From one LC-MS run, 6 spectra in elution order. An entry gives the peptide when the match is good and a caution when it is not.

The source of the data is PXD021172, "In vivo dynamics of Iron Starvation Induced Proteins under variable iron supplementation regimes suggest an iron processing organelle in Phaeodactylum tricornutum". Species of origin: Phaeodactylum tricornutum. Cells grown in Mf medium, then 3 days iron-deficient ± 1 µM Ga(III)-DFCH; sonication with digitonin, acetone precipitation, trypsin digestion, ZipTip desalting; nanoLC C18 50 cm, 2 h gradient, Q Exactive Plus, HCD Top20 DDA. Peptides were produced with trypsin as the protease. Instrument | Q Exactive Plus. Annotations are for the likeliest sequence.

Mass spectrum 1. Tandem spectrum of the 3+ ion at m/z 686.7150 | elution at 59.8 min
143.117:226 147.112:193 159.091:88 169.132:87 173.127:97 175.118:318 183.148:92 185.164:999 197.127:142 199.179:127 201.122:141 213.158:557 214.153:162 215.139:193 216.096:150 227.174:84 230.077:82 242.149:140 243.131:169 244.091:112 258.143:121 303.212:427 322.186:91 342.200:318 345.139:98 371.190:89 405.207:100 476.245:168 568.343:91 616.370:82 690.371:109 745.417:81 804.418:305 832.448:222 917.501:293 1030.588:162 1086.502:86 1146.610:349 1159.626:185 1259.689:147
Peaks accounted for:
- y1 +R, 175.12
- y2 +K, 303.21
- y5 +VVD, 616.37
- y6 +E, 745.42
- y7 +S, 832.45
- y10 +SNL, 1146.61
- y11 +I, 1259.69
- b2 +LV, 213.16
- a2, 185.16
- VT-CO internal, 173.13
- LI-CO internal, 199.18
- VT internal, 201.12
- QL-CO internal, 214.15
- TN internal, 216.10
- LI internal, 227.17
- QL internal, 242.15
- NE internal, 244.09
- TNE internal, 345.14
- EQL internal, 371.19
Leading candidate: LVTNEQLISNLSEVVDKR as its M+1 isotope
Estimated probability: 90%
Modified residues: none
Molecular formula: C88H153N25O31
Share of listed intensity explained: 57%
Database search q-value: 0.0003

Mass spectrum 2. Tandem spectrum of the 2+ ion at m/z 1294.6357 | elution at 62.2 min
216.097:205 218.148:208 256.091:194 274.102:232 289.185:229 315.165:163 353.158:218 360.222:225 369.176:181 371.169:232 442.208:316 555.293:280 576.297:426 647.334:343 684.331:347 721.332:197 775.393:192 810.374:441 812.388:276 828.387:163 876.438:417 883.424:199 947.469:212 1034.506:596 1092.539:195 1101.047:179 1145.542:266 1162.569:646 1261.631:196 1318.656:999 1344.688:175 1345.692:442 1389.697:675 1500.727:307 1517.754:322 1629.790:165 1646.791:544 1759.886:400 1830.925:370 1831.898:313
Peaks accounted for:
- y2 +AK, 218.15
- y3 +A, 289.19
- y4 +A, 360.22
- y6 +SE, 576.30
- y7 +A, 647.33
- y8 +Q, 775.39
- y9 +T, 876.44
- y10 +A, 947.47
- y11 +S, 1034.51
- y12 +Q, 1162.57
- y13 +V, 1261.63
- y14 +G, 1318.66
- y15 +A, 1389.70
- y16 +Q, 1517.75
- y17 +E, 1646.79
- y18 +L, 1759.89
- y19 +A, 1830.93
- y22++ +PSW, 1101.05
- b3 +EGS, 274.10
- b8, 828.39
- y12-NH3, 1145.54
- y16-NH3, 1500.73
- y22-NH3++, 1092.54
- b3-H2O, 256.09
- b4-H2O, 369.18
- b8-H2O, 810.37
- QS internal, 216.10
- VQS internal, 315.17
- PSW-H2O internal, 353.16
- PSW internal, 371.17
- PSWA internal, 442.21
- PSWAL internal, 555.29
- PSWALE internal, 684.33
Leading candidate: EGSLPSWALEQAGVQSATQASEAAAK as its M+1 isotope
Estimated probability: 99%
Modified residues: none
Molecular formula: C110H175N31O41
Share of listed intensity explained: 86%
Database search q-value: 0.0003

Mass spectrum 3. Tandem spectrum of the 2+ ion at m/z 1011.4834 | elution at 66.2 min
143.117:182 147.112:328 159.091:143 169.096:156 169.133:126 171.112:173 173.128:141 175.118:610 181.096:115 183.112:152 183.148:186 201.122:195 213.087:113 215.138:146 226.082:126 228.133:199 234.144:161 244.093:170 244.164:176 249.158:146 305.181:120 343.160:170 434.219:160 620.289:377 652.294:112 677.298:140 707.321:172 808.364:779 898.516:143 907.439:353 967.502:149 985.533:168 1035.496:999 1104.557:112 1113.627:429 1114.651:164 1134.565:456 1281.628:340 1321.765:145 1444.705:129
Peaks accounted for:
- y1 +K, 147.11
- y2 +S, 234.14
- y3 +A, 305.18
- y4 +E, 434.22
- y6 +GE, 620.29
- y7 +S, 707.32
- y8 +T, 808.36
- y9 +V, 907.44
- y11 +GA, 1035.50
- y12 +V, 1134.57
- y13 +F, 1281.63
- y14 +Y, 1444.71
- b2 +LG, 171.11
- a2, 143.12
- VT-CO internal, 173.13
- VT-H2O internal, 183.11
- VT internal, 201.12
- VGA internal, 228.13
Leading candidate: LGFDGSYFVGAVTSGEEASK as its M+1 isotope
Estimated probability: 99%
Modified residues: none
Molecular formula: C90H133N21O32
Share of listed intensity explained: 58%
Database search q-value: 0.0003

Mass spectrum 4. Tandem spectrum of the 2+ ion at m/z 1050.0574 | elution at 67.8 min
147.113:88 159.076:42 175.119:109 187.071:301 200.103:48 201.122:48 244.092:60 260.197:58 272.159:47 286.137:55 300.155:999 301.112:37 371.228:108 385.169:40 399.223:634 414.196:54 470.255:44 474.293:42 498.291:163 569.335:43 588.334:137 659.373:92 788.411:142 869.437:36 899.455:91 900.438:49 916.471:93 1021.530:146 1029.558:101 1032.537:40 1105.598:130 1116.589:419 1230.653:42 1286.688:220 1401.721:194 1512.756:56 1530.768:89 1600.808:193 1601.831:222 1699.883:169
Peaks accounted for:
- y1 +K, 147.11
- y2 +L, 260.20
- y4 +DV, 474.29
- y5 +N, 588.33
- y6 +A, 659.37
- y7 +E, 788.41
- y8 +Q, 916.47
- y9 +L, 1029.56
- y10 +S, 1116.59
- y12 +GI, 1286.69
- y13 +D, 1401.72
- y15 +AQ, 1600.81
- y16 +V, 1699.88
- b2 +DA, 187.07
- b3 +L, 300.16
- b4 +V, 399.22
- b5 +V, 498.29
- b6 +A, 569.34
- b9 +QDG, 869.44
- y8-NH3, 899.46
- y14-NH3, 1512.76
- a2, 159.08
- a3, 272.16
- a4, 371.23
- AQ internal, 200.10
- IS internal, 201.12
- QD internal, 244.09
- DGI internal, 286.14
- QDG internal, 301.11
- VAQD internal, 414.20
Leading candidate: DALVVAQDGISLQEANDVLK as its M+1 isotope
Estimated probability: 99%
Modified residues: none
Molecular formula: C90H152N24O33
Share of listed intensity explained: 84%
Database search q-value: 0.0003

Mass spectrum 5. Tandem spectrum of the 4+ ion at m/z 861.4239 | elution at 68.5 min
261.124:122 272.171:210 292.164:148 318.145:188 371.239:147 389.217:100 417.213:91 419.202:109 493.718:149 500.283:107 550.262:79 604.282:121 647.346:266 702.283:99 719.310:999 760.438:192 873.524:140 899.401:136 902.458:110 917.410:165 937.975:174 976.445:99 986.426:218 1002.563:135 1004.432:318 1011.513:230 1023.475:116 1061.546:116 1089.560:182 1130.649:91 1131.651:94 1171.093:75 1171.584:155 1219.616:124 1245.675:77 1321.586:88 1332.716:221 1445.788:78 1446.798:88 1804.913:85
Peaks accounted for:
- y2 +PR, 272.17
- y3 +V, 371.24
- y4 +E, 500.28
- y5 +F, 647.35
- y6 +L, 760.44
- y7 +L, 873.52
- y8 +E, 1002.56
- y9 +K, 1130.65
- y10 +D, 1245.68
- y11 +S, 1332.72
- y12 +I, 1445.79
- y15++ +NED, 902.46
- y16++ +A, 937.98
- y17++ +F, 1011.51
- y19++ +GV, 1089.56
- y20++ +Y, 1171.09
- y21++ +P, 1219.62
- b3 +RFD, 419.20
- b5 +AN, 604.28
- b6 +D, 719.31
- b8 +PT, 917.41
- b9 +S, 1004.43
- b12 +PYG, 1321.59
- b6-NH3, 702.28
- b8-H2O, 899.40
- b9-H2O, 986.43
- b9-H2O++, 493.72
- a9, 976.45
- PY internal, 261.12
- PYG internal, 318.15
- PYGV internal, 417.21
- y9 13C, 1131.65
- y20++ 13C, 1171.58
- y12 13C, 1446.80
Leading candidate: RFDANDPTSPYGVFANEDISDKELLFEVPR as its M+1 isotope
Estimated probability: 99%
Modified residues: none
Molecular formula: C154H229N39O51
Share of listed intensity explained: 90%
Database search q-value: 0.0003

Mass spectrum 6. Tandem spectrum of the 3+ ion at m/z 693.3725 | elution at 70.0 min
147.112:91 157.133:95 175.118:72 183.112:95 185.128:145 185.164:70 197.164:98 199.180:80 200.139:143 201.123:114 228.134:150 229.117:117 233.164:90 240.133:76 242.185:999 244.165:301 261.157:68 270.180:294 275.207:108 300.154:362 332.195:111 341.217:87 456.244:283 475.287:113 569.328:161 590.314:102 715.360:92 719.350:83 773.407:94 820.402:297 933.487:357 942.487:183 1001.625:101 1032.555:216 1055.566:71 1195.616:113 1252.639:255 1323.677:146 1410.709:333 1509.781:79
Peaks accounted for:
- y1 +K, 147.11
- y2 +K, 275.21
- y4 +AE, 475.29
- y5 +D, 590.31
- y6 +E, 719.35
- y7 +T, 820.40
- y8 +L, 933.49
- y9 +V, 1032.56
- y10 +Y, 1195.62
- y11 +G, 1252.64
- y12 +A, 1323.68
- y13 +S, 1410.71
- y14 +V, 1509.78
- b2 +(+57.02)-VL, 270.18
- b3 +A, 341.22
- b4 +D, 456.24
- b5 +I, 569.33
- a2, 242.19
- LA-CO internal, 157.13
- LA internal, 185.13
- DI-CO internal, 201.12
- DI internal, 229.12
- LAD internal, 300.15
Leading candidate: (+57.02)-VLADIVSAGYVLTEDAEKK
Estimated probability: 75%